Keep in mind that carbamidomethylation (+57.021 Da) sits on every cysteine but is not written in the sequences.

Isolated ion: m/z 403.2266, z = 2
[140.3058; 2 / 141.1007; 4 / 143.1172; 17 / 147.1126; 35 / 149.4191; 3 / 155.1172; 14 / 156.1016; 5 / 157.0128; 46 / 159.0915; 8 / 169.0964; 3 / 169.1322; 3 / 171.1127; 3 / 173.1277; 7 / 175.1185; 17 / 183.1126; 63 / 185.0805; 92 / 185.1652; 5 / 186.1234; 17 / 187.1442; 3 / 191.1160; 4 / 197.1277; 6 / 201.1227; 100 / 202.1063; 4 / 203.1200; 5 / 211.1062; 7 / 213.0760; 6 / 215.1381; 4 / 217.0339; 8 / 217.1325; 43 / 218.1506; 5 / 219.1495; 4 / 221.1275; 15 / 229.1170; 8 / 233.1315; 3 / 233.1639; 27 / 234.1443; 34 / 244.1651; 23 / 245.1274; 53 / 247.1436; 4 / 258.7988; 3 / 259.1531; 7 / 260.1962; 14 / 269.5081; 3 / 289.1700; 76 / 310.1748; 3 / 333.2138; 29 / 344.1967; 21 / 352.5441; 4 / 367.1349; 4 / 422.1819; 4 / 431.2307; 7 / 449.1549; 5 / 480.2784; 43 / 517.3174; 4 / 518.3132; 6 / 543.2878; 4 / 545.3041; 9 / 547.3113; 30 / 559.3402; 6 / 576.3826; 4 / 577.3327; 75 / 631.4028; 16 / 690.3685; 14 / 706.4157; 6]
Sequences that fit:
* EVPFVSK, 0.95
Modifications: none
Elemental formula: C38H60N8O11
Theoretical neutral mass: 804.4382 Da
Precursor error: +0.6 ppm
Matched intensity: 39%
Source protein: Probable potassium transport system protein Kup (kup, Q6MLL0)
Position in protein: 555-561
Order not fixed by the main ion series: E1-V2
Fragment ions: 147.1126 [y1] | 201.1227 [a2] | 211.1062 [b2-H2O] | 229.1170 [b2] | 234.1443 [y2] | 289.1700 [y5++] | 333.2138 [y3] | 344.1967 [internal VPF] | 431.2307 [internal PFVS] | 480.2784 [y4] | 577.3327 [y5]

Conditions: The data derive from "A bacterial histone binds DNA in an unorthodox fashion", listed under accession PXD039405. Experimental condition: organism: Bdellovibrio bacteriovorus; material: cells; extract: whole cell extract; method: Q Exactive, HCD, 120 min gradient. Cleaved with trypsin. MS/MS fragmentation: HCD.